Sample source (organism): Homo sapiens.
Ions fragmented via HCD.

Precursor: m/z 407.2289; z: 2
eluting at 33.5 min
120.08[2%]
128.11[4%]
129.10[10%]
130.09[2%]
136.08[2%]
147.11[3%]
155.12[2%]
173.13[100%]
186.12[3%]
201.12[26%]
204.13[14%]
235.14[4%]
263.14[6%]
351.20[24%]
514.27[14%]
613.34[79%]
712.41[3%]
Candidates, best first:
1. TVVYFGK: 99%
Molecular formula: C40H60N8O10
Theoretical neutral mass: 812.4432 Da
Share of listed intensity explained: 98%
Fragment assignments: 120.08: F immonium, 129.10: y1-H2O, 130.09: y1-NH3, 136.08: Y immonium, 147.11: y1, 173.13: a2, 186.12: y2-H2O, 201.12: b2, 204.13: y2, 235.14: internal VY-CO, 263.14: internal VY, 351.20: y3, 514.27: y4, 613.34: y5, 712.41: y6